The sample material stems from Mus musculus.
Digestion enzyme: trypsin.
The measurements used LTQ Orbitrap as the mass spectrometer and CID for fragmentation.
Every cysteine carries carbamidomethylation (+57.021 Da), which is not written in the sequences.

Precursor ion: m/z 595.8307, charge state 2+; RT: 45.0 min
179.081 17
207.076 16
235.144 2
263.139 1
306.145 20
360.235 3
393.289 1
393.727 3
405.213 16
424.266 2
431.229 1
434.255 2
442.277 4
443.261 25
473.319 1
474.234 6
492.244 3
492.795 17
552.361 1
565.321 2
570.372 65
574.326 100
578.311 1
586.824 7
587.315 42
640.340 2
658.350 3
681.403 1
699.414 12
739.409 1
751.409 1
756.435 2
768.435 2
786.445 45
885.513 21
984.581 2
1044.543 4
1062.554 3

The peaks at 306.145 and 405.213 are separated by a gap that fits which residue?
It works out to 99.068, which fits valine (V) (residue mass 99.068).

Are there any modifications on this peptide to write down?
Reportable modification: yes; carbamylation on the N-terminus.

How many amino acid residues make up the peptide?
Peptide length = 10 residues.

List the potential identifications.
[+43.0058]-YVVSEPLGRK [90%]

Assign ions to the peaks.
* 179.081 = a1
* 207.076 = b1
* 306.145 = b2
* 360.235 = y3
* 393.727 = y7(2+)
* 405.213 = b3
* 424.266 = internal PLGR
* 434.255 = y8-18(2+)
* 443.261 = y8(2+)
* 473.319 = y4
* 474.234 = b4-18
* 492.244 = b4
* 492.795 = y9(2+)
* 570.372 = y5
* 586.824 = parent-18(2+)
* 587.315 = parent-17(2+)
* 681.403 = y6-18
* 699.414 = y6
* 768.435 = y7-18
* 786.445 = y7
* 885.513 = y8
* 984.581 = y9
* 1044.543 = b9

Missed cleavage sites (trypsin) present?
1 left uncut: after R9.

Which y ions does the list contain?
y3, y4, y5, y6, y7, y8 and y9.

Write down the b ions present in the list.
b1, b2, b3, b4 and b9.

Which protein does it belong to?
Deoxyribonuclease-1 (Dnase1, P49183), residues 87 to 96.